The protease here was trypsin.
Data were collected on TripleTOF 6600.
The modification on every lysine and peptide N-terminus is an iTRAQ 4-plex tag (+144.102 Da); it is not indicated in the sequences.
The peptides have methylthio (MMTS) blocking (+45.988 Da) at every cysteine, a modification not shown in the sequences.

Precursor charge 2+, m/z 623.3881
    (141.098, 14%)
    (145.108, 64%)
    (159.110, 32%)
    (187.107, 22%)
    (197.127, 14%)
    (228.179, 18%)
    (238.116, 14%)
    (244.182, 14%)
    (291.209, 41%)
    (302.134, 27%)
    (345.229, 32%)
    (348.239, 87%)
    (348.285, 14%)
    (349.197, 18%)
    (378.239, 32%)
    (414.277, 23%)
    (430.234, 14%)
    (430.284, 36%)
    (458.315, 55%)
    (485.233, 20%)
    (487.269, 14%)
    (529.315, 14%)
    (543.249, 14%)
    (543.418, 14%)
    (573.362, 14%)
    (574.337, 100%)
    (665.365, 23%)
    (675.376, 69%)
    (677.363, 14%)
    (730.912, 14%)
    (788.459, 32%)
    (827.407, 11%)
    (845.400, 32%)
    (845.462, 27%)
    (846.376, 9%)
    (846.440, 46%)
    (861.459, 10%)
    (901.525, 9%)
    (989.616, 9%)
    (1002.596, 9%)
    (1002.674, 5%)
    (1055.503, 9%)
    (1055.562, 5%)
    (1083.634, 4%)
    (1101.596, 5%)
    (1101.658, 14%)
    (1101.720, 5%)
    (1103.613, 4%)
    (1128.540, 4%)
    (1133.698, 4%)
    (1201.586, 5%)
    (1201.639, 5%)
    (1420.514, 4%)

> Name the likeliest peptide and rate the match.
1. VTLITPEGK (confidence 99%)

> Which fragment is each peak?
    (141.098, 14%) [?]
    (145.108, 64%) [?]
    (159.110, 32%) [?]
    (187.107, 22%) [?]
    (197.127, 14%) [?]
    (228.179, 18%) [?]
    (238.116, 14%) [?]
    (244.182, 14%) [b1]
    (291.209, 41%) [?]
    (302.134, 27%) [?]
    (345.229, 32%) [b2]
    (348.239, 87%) [y2]
    (348.285, 14%) [?]
    (349.197, 18%) [?]
    (378.239, 32%) [?]
    (414.277, 23%) [?]
    (430.234, 14%) [?]
    (430.284, 36%) [?]
    (458.315, 55%) [b3]
    (485.233, 20%) [?]
    (487.269, 14%) [?]
    (529.315, 14%) [?]
    (543.249, 14%) [?]
    (543.418, 14%) [?]
    (573.362, 14%) [?]
    (574.337, 100%) [y4]
    (665.365, 23%) [?]
    (675.376, 69%) [y5]
    (677.363, 14%) [?]
    (730.912, 14%) [?]
    (788.459, 32%) [y6]
    (827.407, 11%) [?]
    (845.400, 32%) [?]
    (845.462, 27%) [?]
    (846.376, 9%) [?]
    (846.440, 46%) [?]
    (861.459, 10%) [?]
    (901.525, 9%) [?]
    (989.616, 9%) [?]
    (1002.596, 9%) [y8]
    (1002.674, 5%) [?]
    (1055.503, 9%) [?]
    (1055.562, 5%) [?]
    (1083.634, 4%) [?]
    (1101.596, 5%) [?]
    (1101.658, 14%) [?]
    (1101.720, 5%) [?]
    (1103.613, 4%) [?]
    (1128.540, 4%) [?]
    (1133.698, 4%) [?]
    (1201.586, 5%) [?]
    (1201.639, 5%) [?]
    (1420.514, 4%) [?]

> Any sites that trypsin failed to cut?
None present.

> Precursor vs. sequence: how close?
Taking 623.3865 as the calculated m/z, the error equals +2.6 ppm.

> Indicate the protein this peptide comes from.
Ferredoxin (COLO4_11763, A0A1R3K3F4), residues 53 to 61.

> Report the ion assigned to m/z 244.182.
The identity of the m/z 244.182 peak is b1: the first residue (V), charge 1+.